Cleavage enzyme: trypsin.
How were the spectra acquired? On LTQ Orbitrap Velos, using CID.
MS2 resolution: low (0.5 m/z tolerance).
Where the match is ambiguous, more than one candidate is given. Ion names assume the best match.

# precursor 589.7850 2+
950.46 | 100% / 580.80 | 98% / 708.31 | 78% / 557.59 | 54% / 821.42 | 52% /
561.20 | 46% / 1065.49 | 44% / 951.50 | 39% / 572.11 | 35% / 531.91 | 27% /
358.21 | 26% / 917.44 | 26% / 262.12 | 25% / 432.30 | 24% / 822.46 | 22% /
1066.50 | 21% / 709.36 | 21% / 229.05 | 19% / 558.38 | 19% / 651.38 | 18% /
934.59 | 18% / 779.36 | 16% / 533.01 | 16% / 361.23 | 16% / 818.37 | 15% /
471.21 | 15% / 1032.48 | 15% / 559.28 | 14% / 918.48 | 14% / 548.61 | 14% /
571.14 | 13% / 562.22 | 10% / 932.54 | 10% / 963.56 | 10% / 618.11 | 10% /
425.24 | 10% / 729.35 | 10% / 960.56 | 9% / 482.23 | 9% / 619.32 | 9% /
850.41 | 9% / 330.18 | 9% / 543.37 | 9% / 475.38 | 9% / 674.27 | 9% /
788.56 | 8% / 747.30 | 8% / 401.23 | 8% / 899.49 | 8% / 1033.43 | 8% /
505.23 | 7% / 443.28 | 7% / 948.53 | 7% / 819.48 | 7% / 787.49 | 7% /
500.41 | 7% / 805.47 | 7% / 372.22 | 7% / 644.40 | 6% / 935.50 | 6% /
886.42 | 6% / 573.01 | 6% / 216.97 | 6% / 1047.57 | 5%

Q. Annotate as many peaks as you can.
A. y8 = 950.46 | precursor-H2O 2+ = 580.80 | y6 = 708.31 | y7 = 821.42 | y5 = 561.20 | y9 = 1065.49 | y8 iso1 = 951.50 | b3 = 358.21 | b8 = 917.44 | y2 = 262.12 | y4 = 432.30 | y7 iso1 = 822.46 | y9 iso1 = 1066.50 | y6 iso1 = 709.36 | b2 = 229.05 | y3 = 361.23 | b7 = 818.37 | b4 = 471.21 | b9 = 1032.48 | b8 iso1 = 918.48 | y5 iso1 = 562.22 | b6-H2O = 729.35 | a3 = 330.18 | b6 = 747.30 | b8-H2O = 899.49 | b9 iso1 = 1033.43 | a4 = 443.28 | b7 iso1 = 819.48 | y9-H2O = 1047.57

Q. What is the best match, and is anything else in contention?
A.
1) IDELM(ox)EAVDK	0.99

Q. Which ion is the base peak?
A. Ion y8 is the peak at m/z 950.46: the last 8 residues (ELMEAVDK), charge 1+.

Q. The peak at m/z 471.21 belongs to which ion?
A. m/z 471.21 is assigned as b4, that is, the first 4 residues (IDEL), charge 1+.